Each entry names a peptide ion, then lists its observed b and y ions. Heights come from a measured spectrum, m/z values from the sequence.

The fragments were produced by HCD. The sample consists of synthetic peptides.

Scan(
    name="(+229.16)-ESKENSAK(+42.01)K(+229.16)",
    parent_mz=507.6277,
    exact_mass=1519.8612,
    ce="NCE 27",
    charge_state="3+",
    peaks={273.694: (30, "y_2++"), 309.213: (18, "y_3++"), 352.729: (22, "y_4++"), 376.276: (89, "y_1"), 409.216: (8, "b_5++"), 409.750: (5, "y_5++"), 452.732: (8, "b_6++"), 488.251: (6, "b_7++"), 546.381: (100, "y_2"), 573.304: (6, "b_8++"), 574.340: (9, "b_3"), 617.418: (38, "y_3"), 703.382: (12, "b_4"), 704.450: (23, "y_4"), 817.425: (11, "b_5"), 904.457: (4, "b_6"), 975.494: (7, "b_7")}
)

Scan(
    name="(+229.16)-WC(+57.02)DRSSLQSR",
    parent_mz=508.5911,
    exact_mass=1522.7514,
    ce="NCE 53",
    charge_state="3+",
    peaks={175.119: (100, "y_1"), 262.151: (24, "y_2"), 390.210: (20, "y_3"), 416.250: (32, "b_1"), 424.208: (11, "b_4++"), 467.724: (3, "b_5++"), 503.294: (13, "y_4"), 511.240: (6, "b_6++"), 576.280: (12, "b_2"), 590.326: (16, "y_5"), 677.358: (18, "y_6"), 691.307: (24, "b_3"), 934.440: (2, "b_5")}
)

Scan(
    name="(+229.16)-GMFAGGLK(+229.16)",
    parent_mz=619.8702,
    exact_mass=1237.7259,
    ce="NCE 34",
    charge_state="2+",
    peaks={287.192: (62, "b_1"), 376.276: (90, "y_1"), 418.232: (95, "b_2"), 489.360: (14, "y_2"), 546.381: (28, "y_3"), 565.301: (76, "b_3"), 603.403: (100, "y_4"), 636.338: (63, "b_4"), 674.440: (70, "y_5"), 693.359: (25, "b_5"), 750.381: (33, "b_6"), 821.508: (54, "y_6"), 863.465: (32, "b_7"), 952.549: (16, "y_7")}
)

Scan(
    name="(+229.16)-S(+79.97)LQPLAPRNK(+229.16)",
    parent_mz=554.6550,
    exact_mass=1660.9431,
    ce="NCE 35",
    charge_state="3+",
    peaks={372.240: (19, "y_4++"), 376.276: (36, "y_1"), 397.169: (18, "b_1"), 407.758: (15, "y_5++"), 490.319: (18, "y_2"), 510.253: (3, "b_2"), 512.827: (100, "y_7++"), 576.856: (22, "y_8++"), 633.398: (38, "y_9++"), 638.311: (52, "b_3"), 643.845: (4, "b_9++"), 743.473: (4, "y_4"), 848.448: (6, "b_5"), 919.485: (5, "b_6"), 1024.646: (13, "y_7")}
)

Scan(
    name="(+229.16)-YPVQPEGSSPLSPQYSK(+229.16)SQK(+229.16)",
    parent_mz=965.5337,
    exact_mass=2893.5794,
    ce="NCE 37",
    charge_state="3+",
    peaks={376.276: (19, "y_1"), 393.234: (100, "b_1"), 474.816: (2, "y_4++"), 490.286: (8, "b_2"), 504.334: (9, "y_2"), 518.332: (6, "y_5++"), 589.355: (34, "b_3"), 591.366: (21, "y_3"), 599.863: (9, "y_6++"), 712.419: (60, "y_8++"), 717.413: (83, "b_4"), 755.935: (26, "y_9++"), 812.477: (2, "y_10++"), 861.004: (34, "y_11++"), 904.520: (9, "y_12++"), 943.509: (7, "b_6"), 948.624: (6, "y_4"), 976.546: (7, "y_14++"), 1000.530: (2, "b_7"), 1035.656: (14, "y_5"), 1041.068: (3, "y_15++"), 1087.562: (6, "b_8"), 1089.594: (29, "y_16++"), 1174.594: (10, "b_9"), 1198.720: (8, "y_6"), 1251.684: (8, "y_19++"), 1326.778: (3, "y_7"), 1423.831: (19, "y_8"), 1510.863: (7, "y_9")}
)